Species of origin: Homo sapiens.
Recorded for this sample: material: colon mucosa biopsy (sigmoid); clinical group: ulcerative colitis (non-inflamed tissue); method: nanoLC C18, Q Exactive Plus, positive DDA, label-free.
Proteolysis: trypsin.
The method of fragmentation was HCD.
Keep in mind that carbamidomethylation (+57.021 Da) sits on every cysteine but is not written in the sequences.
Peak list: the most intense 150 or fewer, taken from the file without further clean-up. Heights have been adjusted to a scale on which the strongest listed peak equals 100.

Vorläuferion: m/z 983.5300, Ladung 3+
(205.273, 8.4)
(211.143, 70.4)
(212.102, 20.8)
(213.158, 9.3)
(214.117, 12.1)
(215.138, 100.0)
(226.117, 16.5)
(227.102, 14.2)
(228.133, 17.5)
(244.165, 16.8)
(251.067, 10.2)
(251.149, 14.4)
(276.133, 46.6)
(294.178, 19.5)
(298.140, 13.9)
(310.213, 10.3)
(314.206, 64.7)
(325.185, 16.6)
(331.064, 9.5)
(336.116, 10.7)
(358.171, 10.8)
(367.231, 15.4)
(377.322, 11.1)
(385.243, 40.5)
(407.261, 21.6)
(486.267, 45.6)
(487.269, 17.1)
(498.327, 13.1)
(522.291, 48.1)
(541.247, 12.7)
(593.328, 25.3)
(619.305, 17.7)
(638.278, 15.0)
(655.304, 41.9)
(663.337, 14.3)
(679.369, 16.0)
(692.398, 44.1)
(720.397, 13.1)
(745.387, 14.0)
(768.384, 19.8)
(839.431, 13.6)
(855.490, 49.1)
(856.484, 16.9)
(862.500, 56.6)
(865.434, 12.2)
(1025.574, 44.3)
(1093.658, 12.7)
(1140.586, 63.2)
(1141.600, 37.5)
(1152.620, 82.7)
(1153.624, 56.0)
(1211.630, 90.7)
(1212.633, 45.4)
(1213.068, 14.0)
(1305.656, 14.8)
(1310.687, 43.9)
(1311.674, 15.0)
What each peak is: 294.178 is y(2), 407.261 is y(3), 522.291 is y(4), 593.328 is y(5), 692.398 is y(6), 862.500 is y(8), 1025.574 is y(9), 1140.586 is y(10), 1211.630 is y(11), 1310.687 is y(12), 215.138 is b(2), 314.206 is b(3), 385.243 is b(4), 498.327 is b(5), 855.490 is b(8), 1152.620 is b(11), 367.231 is b(4)-H2O, 211.143 is int(PI), 213.158 is int(IV), 227.102 is int(PE), 228.133 is int(IN), 276.133 is int(FQ), 298.140 is int(PEA), 336.116 is int(DYG), 358.171 is int(NKD), 486.267 is int(PIFQ), 487.269 is int(PIFQ) isotope, 1153.624 is b(11) isotope, 1212.633 is y(11) isotope
Leading candidate: TIVAINKDPEAPIFQVADYGIVADLFK via the M+1 peak
Assignment confidence: high
Calculated mass: 2946.5743 Da | Bonds covered: 16 of 26 | Species: Homo sapiens | Neutral mass: 2947.568 Da (M+1 peak) | Residues whose order the peaks leave open: T1-I2, N6-D8, P9-A11, P12-Q15, G20-I21, F26-K27